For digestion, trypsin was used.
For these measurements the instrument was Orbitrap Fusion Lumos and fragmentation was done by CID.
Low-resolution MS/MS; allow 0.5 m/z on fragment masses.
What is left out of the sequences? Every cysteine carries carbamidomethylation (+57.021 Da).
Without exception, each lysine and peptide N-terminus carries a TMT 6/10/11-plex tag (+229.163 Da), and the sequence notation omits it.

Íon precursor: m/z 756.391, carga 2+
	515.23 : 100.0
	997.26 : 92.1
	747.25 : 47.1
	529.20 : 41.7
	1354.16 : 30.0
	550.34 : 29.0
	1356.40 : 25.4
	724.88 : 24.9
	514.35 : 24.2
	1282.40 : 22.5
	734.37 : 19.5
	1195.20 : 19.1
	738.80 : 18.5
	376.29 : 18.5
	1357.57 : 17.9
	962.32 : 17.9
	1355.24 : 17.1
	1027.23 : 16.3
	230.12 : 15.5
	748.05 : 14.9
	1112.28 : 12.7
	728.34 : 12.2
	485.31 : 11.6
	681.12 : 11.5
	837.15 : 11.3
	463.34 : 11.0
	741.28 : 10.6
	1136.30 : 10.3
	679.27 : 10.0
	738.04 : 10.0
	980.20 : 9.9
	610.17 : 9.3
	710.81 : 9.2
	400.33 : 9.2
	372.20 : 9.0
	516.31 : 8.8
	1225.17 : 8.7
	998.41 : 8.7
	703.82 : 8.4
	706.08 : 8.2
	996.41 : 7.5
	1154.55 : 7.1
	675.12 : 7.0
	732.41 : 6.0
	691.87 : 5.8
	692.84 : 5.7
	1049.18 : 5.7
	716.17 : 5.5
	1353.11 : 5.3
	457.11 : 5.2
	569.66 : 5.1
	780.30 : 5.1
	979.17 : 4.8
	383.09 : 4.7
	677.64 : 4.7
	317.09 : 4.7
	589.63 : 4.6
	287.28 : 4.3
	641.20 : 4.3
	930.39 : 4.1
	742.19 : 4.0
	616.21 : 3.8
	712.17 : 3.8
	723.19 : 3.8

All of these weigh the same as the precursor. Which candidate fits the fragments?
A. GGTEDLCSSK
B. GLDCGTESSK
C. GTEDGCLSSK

(B)
Matched b and y ion counts: 9 for A, 17 for B and 8 for C.

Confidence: 99%
Peak annotations: 376.29 = y1 +K, 463.34 = y2 +S, 550.34 = y3 +S, 679.27 = y4 +E, 780.30 = y5 +T, 837.15 = y6 +G, 997.26 = y7 +C, 1112.28 = y8 +D, 287.28 = b1 +G, 400.33 = b2 +L, 515.23 = b3 +D, 675.12 = b4 +C, 732.41 = b5 +G, 962.32 = b7 +TE, 1049.18 = b8 +S, 1136.30 = b9 +S, 383.09 = b2-NH3, 372.20 = a2, 747.25 = prec-H2O²⁺, 516.31 = b3 isotope, 998.41 = y7 isotope